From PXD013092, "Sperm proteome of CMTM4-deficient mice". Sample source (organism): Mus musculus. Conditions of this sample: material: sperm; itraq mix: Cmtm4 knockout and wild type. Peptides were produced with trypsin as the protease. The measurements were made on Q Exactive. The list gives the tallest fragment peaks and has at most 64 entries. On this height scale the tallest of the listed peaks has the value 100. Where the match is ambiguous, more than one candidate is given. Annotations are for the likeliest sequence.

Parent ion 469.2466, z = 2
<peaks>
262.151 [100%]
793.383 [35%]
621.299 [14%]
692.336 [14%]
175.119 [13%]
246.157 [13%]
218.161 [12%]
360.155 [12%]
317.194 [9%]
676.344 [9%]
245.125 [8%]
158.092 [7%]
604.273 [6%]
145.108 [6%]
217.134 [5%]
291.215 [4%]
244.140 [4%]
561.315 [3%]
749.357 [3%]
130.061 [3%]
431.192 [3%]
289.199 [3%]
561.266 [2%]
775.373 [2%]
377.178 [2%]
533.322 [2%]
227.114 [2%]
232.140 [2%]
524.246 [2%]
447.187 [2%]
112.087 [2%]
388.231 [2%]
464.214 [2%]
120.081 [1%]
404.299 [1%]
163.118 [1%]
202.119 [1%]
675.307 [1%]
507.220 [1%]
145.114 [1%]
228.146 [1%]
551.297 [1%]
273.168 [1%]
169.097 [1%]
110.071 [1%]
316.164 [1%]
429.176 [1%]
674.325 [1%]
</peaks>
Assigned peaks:
y1 175.119
y2 262.151
y3 377.178
y4 524.246
y5 621.299
y6 692.336
b1 246.157
b2 317.194
b4 561.315
b5 676.344
y1-17 158.092
y2-18 244.140
y2-17 245.125
y3-17 360.155
y4-17 507.220
y5-17 604.273
y6-18 674.325
y6-17 675.307
a1 218.161
a2 289.199
a4 533.322
internal AP 169.097
internal APF 316.164
internal APFD 431.192
internal PFDS 447.187
imm R-17 112.087
imm F 120.081
whole tag 145.108
Interpretation: (itraq4)-TAPFDSR
Match probability: 99%
Modifications: an iTRAQ 4-plex tag on the N-terminus
Calculated mass: 936.4787 Da
Precursor mass error: -0.0 ppm
Bonds covered: 6 of 6
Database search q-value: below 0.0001
Species: Mus musculus
Neutral mass: 936.479 Da
Order taken from the database: none